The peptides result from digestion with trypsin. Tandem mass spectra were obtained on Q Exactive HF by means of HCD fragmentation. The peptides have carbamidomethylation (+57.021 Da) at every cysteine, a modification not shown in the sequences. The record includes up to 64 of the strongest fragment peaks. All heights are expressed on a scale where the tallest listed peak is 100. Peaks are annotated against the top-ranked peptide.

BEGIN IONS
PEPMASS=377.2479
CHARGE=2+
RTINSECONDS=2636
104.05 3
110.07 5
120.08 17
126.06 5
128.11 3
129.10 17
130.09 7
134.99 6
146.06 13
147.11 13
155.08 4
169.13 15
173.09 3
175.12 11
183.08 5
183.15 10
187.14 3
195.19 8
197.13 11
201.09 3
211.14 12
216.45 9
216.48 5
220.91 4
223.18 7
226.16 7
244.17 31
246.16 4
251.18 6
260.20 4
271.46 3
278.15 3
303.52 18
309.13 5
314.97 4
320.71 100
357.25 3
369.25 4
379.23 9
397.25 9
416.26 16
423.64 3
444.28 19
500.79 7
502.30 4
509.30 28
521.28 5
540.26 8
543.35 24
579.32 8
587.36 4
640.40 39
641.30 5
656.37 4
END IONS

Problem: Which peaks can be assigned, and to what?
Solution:
- y_1, 147.11
- y_2, 244.17
- y_3, 357.25
- y_4, 444.28
- y_5, 543.35
- y_6, 640.40
- y_6(2+), 320.71
- b_2, 211.14
- b_4, 397.25
- y_1-H2O, 129.10
- y_1-NH3, 130.09
- y_2-H2O, 226.16
- b_4-H2O, 379.23
- a_2, 183.15
- internal PV-CO, 169.13
- internal PV, 197.13

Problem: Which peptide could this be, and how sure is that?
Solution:
- LPVSLPK (0.99)